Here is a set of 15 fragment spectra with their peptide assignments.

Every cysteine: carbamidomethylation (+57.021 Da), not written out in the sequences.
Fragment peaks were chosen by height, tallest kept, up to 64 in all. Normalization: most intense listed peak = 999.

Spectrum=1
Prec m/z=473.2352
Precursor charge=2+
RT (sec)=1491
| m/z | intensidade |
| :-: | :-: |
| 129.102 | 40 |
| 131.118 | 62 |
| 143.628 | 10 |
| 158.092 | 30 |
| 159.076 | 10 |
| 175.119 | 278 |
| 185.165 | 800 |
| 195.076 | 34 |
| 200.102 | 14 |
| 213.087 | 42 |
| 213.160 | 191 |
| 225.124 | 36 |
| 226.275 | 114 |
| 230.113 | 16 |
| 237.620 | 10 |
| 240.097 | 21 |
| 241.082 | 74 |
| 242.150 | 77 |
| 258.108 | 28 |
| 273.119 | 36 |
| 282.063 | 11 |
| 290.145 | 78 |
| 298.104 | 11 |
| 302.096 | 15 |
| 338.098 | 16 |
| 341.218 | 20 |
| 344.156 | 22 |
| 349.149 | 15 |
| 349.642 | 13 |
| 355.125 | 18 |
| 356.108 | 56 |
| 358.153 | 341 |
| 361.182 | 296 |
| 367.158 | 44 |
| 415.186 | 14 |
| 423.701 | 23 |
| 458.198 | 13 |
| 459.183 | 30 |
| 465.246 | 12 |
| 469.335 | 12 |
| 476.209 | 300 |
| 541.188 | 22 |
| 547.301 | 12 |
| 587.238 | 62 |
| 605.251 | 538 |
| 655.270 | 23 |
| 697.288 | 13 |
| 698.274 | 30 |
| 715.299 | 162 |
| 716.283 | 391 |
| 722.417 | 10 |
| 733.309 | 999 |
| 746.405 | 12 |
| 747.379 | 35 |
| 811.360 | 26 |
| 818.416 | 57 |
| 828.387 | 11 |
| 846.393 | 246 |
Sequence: VLQEDADR
Confidence: 99%
Annotated peaks: y1-NH3 = 158.092, y1 = 175.119, a2 = 185.165, b2 = 213.160, internal-QE-CO = 230.113, internal-QE-H2O = 240.097, internal-LQ = 242.150, internal-QE = 258.108, y2-NH3 = 273.119, y2 = 290.145, internal-DAD = 302.096, b3 = 341.218, y3-NH3 = 344.156, y6-H2O²⁺ = 358.153, y3 = 361.182, y6²⁺ = 367.158, y7-NH3²⁺ = 415.186, y7²⁺ = 423.701, y4-H2O = 458.198, y4-NH3 = 459.183, y4 = 476.209, y5-H2O = 587.238, y5 = 605.251, y6-H2O = 715.299, y6-NH3 = 716.283, y6 = 733.309, y7-H2O = 828.387, y7 = 846.393

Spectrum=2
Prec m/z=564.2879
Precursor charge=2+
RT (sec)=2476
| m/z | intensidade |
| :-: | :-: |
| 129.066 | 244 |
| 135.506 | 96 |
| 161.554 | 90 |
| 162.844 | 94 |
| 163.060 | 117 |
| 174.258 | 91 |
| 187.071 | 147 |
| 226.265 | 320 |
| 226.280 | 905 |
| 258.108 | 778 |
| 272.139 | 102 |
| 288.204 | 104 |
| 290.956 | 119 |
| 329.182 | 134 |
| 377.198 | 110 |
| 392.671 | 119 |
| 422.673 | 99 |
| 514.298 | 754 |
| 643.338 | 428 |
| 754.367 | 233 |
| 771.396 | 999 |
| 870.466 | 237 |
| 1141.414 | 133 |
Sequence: DAADQLPELR
Confidence: 90%
Annotated peaks: b2 = 187.071, b3 = 258.108, y2 = 288.204, y4 = 514.298, y7 = 870.466

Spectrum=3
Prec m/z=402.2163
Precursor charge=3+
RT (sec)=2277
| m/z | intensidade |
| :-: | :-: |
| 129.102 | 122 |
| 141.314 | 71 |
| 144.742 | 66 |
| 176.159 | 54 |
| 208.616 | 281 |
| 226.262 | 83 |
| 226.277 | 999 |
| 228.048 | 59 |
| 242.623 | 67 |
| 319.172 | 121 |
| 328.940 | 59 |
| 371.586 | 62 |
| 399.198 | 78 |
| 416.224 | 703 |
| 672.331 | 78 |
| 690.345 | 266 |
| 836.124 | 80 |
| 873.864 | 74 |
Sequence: DYKPSVVPGSR
Confidence: 90%
Annotated peaks: y4²⁺ = 208.616, y3 = 319.172, y4-NH3 = 399.198, y4 = 416.224, b6-H2O = 672.331, b6 = 690.345

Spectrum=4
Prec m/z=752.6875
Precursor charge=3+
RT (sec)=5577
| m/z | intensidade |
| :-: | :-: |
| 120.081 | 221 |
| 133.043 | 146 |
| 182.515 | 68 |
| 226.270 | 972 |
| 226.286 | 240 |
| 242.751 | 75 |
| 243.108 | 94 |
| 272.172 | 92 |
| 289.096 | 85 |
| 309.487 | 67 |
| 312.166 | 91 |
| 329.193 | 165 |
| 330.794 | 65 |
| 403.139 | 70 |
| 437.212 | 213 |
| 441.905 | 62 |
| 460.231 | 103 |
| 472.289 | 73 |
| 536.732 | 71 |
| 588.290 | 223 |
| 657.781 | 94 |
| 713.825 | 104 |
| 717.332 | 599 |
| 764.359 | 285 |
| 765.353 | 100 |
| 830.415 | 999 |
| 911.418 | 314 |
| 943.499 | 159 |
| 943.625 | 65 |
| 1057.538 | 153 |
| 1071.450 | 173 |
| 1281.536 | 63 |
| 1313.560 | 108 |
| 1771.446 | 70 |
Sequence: DALHPTEFCQNLLEQMGPR
Confidence: 99%
Annotated peaks: imm F = 120.081, imm C(cam) = 133.043, internal-QN = 243.108, y2 = 272.172, internal-CQ = 289.096, y3-NH3 = 312.166, y3 = 329.193, internal-CQN = 403.139, b4 = 437.212, y4 = 460.231, y5 = 588.290, b12²⁺ = 713.825, y6 = 717.332, b7 = 764.359, y7 = 830.415, b8 = 911.418, y8 = 943.499, y9 = 1057.538, b9 = 1071.450, b11 = 1313.560

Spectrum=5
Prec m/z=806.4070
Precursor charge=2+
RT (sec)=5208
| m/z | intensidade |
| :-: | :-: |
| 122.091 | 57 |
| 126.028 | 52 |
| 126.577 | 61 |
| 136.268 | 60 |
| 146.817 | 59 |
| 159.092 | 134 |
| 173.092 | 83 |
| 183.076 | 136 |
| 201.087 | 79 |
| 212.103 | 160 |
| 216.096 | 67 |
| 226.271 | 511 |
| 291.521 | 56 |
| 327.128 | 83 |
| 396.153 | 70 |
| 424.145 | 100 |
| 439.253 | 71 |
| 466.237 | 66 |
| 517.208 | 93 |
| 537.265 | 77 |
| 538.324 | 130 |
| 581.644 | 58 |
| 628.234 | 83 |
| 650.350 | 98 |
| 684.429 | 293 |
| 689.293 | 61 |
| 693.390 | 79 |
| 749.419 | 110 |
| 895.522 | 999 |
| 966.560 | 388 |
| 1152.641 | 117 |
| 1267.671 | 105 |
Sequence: EAGSDWAPNPVELVK
Confidence: 90%
Annotated peaks: imm W = 159.092, a2 = 173.092, b2-H2O = 183.076, b2 = 201.087, internal-PN = 212.103, internal-AGS = 216.096, b4-H2O = 327.128, internal-PVEL = 439.253, internal-PNPVE = 537.265, internal-PVELV = 538.324, b6-H2O = 628.234, internal-PNPVEL = 650.350, y6 = 684.429, y8 = 895.522, y9 = 966.560, y10 = 1152.641, y11 = 1267.671

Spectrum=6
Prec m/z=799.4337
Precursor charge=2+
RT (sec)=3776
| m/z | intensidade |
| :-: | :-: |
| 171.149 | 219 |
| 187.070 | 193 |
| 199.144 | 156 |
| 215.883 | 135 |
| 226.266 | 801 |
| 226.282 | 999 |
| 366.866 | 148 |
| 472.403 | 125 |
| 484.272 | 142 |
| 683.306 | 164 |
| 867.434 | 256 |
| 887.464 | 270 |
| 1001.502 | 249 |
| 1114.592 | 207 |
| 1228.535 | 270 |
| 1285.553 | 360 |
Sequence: VVGEVINPETIHYK
Confidence: 90%
Annotated peaks: a2 = 171.149, b2 = 199.144, b5 = 484.272, y7 = 887.464, y8 = 1001.502, y9 = 1114.592

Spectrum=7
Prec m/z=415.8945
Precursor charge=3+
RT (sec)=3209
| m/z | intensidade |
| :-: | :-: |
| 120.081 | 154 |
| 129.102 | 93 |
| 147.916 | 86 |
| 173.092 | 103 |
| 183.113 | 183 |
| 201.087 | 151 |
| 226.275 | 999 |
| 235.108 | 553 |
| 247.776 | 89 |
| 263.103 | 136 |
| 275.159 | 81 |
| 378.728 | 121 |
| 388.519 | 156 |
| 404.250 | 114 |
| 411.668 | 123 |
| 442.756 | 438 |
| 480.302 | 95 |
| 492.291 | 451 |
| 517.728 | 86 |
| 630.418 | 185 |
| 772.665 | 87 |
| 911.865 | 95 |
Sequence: DFVQSLQRPR
Confidence: 90%
Annotated peaks: imm F = 120.081, a2 = 235.108, b2 = 263.103, y6²⁺ = 378.728, y7²⁺ = 442.756, y8²⁺ = 492.291

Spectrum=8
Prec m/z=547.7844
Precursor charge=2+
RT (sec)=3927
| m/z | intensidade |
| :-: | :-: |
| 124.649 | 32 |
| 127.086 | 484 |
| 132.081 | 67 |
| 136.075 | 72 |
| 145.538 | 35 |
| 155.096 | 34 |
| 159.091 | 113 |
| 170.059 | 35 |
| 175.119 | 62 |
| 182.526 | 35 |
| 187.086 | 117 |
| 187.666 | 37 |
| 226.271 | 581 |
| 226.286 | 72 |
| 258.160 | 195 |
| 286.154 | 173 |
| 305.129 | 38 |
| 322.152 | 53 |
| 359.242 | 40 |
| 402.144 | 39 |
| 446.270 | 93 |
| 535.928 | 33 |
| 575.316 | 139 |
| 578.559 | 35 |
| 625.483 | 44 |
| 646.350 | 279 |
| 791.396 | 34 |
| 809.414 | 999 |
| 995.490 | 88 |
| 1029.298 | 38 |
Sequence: VWYAESAIR
Confidence: 99%
Annotated peaks: imm Y = 136.075, imm W = 159.091, y1 = 175.119, a2 = 258.160, b2 = 286.154, y3 = 359.242, y4 = 446.270, y5 = 575.316, y6 = 646.350, y7-H2O = 791.396, y7 = 809.414, y8 = 995.490

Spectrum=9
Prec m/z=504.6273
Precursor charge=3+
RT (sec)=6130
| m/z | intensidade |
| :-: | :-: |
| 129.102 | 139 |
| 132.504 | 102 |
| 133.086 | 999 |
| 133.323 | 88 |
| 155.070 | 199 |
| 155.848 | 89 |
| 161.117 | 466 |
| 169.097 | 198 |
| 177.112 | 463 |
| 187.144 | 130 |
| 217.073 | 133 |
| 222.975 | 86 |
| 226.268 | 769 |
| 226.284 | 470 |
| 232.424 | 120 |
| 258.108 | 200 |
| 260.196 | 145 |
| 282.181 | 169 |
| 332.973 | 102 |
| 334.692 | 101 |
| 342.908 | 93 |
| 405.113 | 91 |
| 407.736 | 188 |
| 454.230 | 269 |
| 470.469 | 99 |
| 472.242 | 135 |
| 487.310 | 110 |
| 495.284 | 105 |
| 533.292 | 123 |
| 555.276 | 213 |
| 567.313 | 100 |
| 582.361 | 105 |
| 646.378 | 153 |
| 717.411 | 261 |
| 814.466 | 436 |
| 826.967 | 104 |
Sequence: TLDAALLPALSADLK
Confidence: 90%
Annotated peaks: y1-H2O = 129.102, a2 = 187.144, internal-DAA = 258.108, y2 = 260.196, internal-LPA = 282.181, y8²⁺ = 407.736, b5-H2O = 454.230, b5 = 472.242, y5 = 533.292, internal-PALSAD = 555.276, b6-H2O = 567.313, y6 = 646.378, y7 = 717.411, y8 = 814.466

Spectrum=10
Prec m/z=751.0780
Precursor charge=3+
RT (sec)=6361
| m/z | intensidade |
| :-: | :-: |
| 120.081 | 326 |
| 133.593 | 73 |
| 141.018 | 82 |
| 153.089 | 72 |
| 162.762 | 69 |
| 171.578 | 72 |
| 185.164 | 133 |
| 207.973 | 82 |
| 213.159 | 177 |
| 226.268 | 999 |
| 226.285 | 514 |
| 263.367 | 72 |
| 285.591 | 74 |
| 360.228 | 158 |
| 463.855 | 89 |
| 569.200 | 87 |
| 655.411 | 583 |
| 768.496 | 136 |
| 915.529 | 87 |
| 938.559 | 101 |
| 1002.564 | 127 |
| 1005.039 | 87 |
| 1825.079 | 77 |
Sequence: VLFLQGGASTQFSM(ox)IPLNLAK
Confidence: 90%
Annotated peaks: imm F = 120.081, a2 = 185.164, b2 = 213.159, b3 = 360.228, y6 = 655.411, y7 = 768.496, y8 = 915.529, y9-CH4SO = 938.559, y9 = 1002.564

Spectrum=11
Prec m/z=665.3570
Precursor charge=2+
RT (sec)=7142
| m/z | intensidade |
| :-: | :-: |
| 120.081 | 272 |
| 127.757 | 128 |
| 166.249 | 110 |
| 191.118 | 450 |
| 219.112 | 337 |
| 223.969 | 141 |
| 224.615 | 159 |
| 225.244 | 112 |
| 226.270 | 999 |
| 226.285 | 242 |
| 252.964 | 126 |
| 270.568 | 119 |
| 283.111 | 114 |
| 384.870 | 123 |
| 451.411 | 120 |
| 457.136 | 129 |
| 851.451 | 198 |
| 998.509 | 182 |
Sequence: AFLFEFIDLSK
Confidence: 90%
Annotated peaks: imm F = 120.081, a2 = 191.118, b2 = 219.112, y7 = 851.451, y8 = 998.509

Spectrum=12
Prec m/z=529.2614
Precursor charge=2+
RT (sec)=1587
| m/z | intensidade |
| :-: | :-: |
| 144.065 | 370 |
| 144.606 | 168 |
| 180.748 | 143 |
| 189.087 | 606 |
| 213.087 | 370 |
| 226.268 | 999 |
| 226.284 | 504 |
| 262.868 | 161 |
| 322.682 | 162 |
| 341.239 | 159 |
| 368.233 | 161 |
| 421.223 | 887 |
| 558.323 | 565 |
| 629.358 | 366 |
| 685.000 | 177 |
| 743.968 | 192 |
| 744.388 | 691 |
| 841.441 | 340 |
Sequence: DTPDAPATAAK
Confidence: 90%
Annotated peaks: a2 = 189.087, internal-PD = 213.087, y9²⁺ = 421.223, y6 = 558.323, y7 = 629.358, y8 = 744.388, y9 = 841.441

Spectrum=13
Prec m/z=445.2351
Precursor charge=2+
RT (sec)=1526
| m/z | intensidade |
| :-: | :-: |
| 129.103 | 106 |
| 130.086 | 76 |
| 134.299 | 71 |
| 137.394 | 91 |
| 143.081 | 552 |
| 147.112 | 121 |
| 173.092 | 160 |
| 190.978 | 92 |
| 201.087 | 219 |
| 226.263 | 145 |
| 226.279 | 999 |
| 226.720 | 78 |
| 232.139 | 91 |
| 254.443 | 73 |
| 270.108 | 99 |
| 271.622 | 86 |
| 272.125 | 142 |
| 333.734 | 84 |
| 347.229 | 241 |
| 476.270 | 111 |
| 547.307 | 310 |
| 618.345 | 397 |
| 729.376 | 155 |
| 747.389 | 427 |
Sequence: AAEAAESLK
Confidence: 99%
Annotated peaks: y1-H2O = 129.103, y1-NH3 = 130.086, b2 = 143.081, y1 = 147.112, internal-AE-CO = 173.092, internal-AE = 201.087, b3 = 272.125, y3 = 347.229, y4 = 476.270, y5 = 547.307, y6 = 618.345, y7-H2O = 729.376, y7 = 747.389

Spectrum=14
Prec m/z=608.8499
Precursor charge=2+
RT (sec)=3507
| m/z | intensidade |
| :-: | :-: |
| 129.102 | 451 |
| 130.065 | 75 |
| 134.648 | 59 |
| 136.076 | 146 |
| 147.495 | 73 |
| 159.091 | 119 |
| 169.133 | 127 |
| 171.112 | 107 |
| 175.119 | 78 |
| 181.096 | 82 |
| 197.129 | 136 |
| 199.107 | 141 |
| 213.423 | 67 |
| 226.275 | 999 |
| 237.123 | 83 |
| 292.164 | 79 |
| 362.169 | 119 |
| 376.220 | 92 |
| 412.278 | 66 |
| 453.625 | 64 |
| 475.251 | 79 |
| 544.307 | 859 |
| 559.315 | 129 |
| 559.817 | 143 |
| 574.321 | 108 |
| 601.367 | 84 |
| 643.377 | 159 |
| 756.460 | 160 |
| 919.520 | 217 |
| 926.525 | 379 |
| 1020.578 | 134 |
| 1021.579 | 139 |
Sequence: VPTYLVPATQK
Confidence: 99%
Annotated peaks: y1-H2O = 129.102, imm Y = 136.076, a2 = 169.133, b2 = 197.129, internal-PTY = 362.169, y3 = 376.220, internal-PTYL = 475.251, y5 = 544.307, y10²⁺ = 559.315, y10²⁺+i = 559.817, b5 = 574.321, y6 = 643.377, y7 = 756.460, y8 = 919.520, y9 = 1020.578, y9+i = 1021.579

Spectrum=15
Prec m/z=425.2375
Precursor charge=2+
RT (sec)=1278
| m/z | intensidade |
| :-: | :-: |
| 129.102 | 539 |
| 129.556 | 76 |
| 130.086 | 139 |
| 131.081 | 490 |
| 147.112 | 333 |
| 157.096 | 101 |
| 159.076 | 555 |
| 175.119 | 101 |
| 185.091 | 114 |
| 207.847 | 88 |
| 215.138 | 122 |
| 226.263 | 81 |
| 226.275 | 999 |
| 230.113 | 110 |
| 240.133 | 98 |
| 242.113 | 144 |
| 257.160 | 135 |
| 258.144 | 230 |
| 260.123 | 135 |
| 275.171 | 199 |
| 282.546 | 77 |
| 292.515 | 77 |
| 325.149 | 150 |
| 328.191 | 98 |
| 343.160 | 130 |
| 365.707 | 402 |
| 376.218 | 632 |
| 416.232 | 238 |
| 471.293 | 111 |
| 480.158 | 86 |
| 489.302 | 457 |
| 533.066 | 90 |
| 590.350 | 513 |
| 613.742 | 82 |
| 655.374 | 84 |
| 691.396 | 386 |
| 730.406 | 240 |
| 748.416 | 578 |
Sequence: TGTTLTQK
Confidence: 99%
Annotated peaks: y1-H2O = 129.102, y1-NH3 = 130.086, a2 = 131.081, y1 = 147.112, b2 = 159.076, internal-TL = 215.138, internal-TQ = 230.113, b3-H2O = 242.113, y2-H2O = 257.160, y2-NH3 = 258.144, b3 = 260.123, y2 = 275.171, b4-H2O = 343.160, y7-H2O²⁺ = 365.707, y3 = 376.218, parent-H2O²⁺ = 416.232, y4-H2O = 471.293, y4 = 489.302, y5 = 590.350, y6 = 691.396, y7-H2O = 730.406, y7 = 748.416

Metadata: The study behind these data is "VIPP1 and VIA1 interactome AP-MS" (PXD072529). Species in the dataset: Synechocystis sp. PCC 6803 and Chlamydomonas reinhardtii. Recorded for this sample: extract: co-immunoprecipitation eluate, in-gel trypsin digest. Proteins were proteolysed with trypsin. Fragmentation: HCD.